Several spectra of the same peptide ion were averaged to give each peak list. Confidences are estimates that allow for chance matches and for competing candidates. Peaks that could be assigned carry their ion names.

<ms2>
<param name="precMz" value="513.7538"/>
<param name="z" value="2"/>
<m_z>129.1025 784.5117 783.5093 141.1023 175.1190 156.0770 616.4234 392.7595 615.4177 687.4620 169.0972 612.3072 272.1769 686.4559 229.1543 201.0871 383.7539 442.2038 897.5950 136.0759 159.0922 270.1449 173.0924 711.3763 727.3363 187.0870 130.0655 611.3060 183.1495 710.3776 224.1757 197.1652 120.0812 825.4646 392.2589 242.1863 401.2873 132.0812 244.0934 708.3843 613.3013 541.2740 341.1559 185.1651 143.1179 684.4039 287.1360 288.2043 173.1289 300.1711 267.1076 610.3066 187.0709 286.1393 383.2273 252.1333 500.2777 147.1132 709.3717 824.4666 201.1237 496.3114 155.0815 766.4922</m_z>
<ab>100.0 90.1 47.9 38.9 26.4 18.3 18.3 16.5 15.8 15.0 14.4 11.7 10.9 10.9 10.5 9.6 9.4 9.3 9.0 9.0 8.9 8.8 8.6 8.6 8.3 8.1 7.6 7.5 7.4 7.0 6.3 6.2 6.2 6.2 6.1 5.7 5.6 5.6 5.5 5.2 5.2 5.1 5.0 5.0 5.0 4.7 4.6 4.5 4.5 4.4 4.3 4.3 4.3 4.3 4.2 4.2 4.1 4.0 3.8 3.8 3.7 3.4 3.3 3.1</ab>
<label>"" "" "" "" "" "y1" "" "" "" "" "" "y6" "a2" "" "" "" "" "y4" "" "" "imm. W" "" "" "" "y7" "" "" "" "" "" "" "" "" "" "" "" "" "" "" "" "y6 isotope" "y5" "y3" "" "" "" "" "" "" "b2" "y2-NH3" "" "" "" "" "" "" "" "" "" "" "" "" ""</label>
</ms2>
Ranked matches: {"LWDAVTGQH": "90%"}
Modified residues: none
Formula: C46H67N13O14
Calculated monoisotopic mass: 1025.4930 Da
Matched intensity: 12%
Bond coverage: 6 of 8
Order taken from the database: L1-W2, G7-Q8

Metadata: Sample: Escherichia coli. Fragmentation method: HCD.